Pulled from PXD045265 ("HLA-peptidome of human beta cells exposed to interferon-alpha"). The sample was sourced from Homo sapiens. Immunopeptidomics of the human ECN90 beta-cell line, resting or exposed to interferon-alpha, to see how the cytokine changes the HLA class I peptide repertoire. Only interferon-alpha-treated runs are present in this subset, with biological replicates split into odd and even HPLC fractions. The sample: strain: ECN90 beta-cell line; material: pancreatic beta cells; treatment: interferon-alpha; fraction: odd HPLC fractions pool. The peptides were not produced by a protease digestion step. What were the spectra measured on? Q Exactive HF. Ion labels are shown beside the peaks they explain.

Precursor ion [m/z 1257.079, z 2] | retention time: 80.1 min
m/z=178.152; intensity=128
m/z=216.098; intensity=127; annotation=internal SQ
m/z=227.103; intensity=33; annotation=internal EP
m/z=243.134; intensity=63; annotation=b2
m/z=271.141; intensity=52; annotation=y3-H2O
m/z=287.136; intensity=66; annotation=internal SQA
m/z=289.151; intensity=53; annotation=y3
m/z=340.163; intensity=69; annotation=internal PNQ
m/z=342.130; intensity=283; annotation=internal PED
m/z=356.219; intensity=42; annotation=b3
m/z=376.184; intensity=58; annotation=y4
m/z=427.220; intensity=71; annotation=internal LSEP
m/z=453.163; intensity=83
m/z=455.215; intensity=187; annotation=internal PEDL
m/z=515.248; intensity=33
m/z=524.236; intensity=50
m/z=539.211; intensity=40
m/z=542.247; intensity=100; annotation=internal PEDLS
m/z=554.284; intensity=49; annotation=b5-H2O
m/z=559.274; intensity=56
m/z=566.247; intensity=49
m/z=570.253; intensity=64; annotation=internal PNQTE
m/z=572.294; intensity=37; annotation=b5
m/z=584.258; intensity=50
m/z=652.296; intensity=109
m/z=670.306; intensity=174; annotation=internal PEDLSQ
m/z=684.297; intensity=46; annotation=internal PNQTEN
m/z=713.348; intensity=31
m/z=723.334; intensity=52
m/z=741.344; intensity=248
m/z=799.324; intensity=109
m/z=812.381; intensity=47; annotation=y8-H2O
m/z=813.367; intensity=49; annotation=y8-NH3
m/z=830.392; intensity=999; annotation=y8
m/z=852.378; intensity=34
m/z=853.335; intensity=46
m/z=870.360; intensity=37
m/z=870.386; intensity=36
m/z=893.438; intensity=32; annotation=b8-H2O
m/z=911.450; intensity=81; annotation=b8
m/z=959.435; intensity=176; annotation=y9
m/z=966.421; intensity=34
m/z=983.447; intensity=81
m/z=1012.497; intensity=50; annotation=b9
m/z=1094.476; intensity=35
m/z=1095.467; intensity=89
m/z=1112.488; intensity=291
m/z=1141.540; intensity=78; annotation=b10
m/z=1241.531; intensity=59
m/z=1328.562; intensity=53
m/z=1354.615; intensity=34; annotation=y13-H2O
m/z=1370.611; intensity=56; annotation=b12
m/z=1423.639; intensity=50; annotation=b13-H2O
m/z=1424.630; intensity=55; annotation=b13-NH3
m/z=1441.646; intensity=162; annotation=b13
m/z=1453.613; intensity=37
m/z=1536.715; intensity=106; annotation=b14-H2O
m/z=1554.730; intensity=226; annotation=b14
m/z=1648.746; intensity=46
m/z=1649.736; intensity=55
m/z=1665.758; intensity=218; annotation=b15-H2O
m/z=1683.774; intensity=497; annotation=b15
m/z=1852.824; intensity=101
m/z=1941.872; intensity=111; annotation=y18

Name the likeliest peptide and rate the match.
{"ELLSEPNQTENDALEPEDLSQAA": "almost certain, 99%"}

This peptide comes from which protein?
Somatostatin (SST, P61278), residues 55 to 77.